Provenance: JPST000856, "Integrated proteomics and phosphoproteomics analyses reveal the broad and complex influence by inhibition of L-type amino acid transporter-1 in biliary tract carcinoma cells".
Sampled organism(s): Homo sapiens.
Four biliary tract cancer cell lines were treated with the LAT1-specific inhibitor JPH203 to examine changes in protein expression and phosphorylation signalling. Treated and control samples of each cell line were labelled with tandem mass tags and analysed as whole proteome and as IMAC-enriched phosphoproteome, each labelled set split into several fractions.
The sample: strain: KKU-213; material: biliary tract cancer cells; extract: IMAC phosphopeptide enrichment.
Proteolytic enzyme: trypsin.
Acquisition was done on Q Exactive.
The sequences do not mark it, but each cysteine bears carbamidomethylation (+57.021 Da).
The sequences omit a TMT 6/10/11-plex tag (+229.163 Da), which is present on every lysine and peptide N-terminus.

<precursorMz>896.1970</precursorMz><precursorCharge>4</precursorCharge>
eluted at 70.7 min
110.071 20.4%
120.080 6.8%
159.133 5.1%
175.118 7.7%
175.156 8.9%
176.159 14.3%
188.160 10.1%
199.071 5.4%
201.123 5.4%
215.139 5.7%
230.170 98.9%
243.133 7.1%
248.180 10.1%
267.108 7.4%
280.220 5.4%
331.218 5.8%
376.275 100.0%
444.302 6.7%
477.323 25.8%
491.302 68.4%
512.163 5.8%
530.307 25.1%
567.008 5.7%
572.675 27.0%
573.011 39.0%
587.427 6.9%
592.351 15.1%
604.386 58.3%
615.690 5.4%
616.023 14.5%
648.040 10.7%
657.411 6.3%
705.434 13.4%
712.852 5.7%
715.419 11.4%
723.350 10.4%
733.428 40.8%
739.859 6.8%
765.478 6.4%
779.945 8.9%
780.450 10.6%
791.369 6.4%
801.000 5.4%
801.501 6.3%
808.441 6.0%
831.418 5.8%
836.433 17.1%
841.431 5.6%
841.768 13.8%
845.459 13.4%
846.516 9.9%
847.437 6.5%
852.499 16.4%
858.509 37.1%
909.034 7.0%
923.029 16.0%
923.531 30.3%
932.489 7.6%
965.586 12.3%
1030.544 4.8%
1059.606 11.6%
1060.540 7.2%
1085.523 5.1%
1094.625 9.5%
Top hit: KVEEDLKADEPSS[Phospho]EES[Phospho]DLEIDK
Est. probability: 0.45
Not ruled out: KVEEDLKADEPS[Phospho]SEES[Phospho]DLEIDK - 0.40; KVEEDLKADEPS[Phospho]S[Phospho]EESDLEIDK - 0.10
The doubt is over which residue is modified.
Labelled peaks (first sequence): {"y1": 376.275, "y2": 491.302, "y3": 604.386, "y4": 733.428, "y5": 846.516, "b1": 587.427, "b5": 1059.606, "b5++": 530.307, "b7++": 765.478, "b8++": 801.000, "b9++": 858.509, "b9+++": 572.675, "b10++": 923.029, "b10+++": 615.690, "b11+++": 648.040, "y4-H2O": 715.419, "LE-CO internal": 215.139, "LE internal": 243.133, "DLKA internal": 657.411, "intact tag": 230.170, "b9+++ isotope": 573.011, "b8++ isotope": 801.501, "b10++ isotope": 923.531}